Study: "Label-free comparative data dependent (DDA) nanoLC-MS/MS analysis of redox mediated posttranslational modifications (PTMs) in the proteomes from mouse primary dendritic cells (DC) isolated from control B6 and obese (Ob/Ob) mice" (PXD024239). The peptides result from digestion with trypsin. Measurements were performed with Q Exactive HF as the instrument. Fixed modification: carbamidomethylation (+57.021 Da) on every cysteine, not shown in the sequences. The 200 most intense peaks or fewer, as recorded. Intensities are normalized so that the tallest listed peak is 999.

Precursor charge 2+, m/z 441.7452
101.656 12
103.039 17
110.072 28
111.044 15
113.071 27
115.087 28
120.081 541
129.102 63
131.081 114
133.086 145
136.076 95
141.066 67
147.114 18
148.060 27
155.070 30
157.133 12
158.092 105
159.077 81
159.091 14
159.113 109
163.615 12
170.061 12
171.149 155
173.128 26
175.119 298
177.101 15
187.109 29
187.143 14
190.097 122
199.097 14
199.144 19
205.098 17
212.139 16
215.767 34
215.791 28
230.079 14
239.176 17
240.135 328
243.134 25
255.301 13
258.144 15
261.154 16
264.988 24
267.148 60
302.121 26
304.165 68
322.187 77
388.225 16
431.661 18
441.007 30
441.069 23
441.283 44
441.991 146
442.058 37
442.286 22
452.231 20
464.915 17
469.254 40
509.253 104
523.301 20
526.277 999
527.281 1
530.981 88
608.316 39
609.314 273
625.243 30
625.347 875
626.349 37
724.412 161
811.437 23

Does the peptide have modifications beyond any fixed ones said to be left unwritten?
The answer is no.

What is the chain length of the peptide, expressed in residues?
Its length is 8 residues.

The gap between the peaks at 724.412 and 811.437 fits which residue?
Taking the difference yields 87.025, in agreement with serine (S), residue mass 87.032.

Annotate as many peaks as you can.
y1 +R at 175.119 | y2 +F at 322.187 | y3 +F at 469.254 | y4 +G at 526.277 | y5 +V at 625.347 | y6 +V at 724.412 | y7 +S at 811.437 | b2 +AS at 159.077 | b3 +V at 258.144 | y1-NH3 at 158.092 | y3-NH3 at 452.231 | y4-NH3 at 509.253 | y5-NH3 at 608.316 | b2-H2O at 141.066 | b3-H2O at 240.135 | a2 at 131.081 | int. SV-CO at 159.113 | int. VV-CO at 171.149 | int. GF-CO at 177.101 | int. SV at 187.109 | int. VV at 199.144 | int. GF at 205.098 | int. VGF at 304.165 | imm F at 120.081 | y4 M+1 at 527.281 | y5 M+1 at 626.349

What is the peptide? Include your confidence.
ASVVGFFR
Estimated probability: 99%

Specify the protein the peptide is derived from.
Protein disulfide-isomerase A3 (Pdia3, P27773), residues 154 to 161.

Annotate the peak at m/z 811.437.
The peak at m/z 811.437 belongs to y7, i.e. the last 7 residues (SVVGFFR), charge 1+.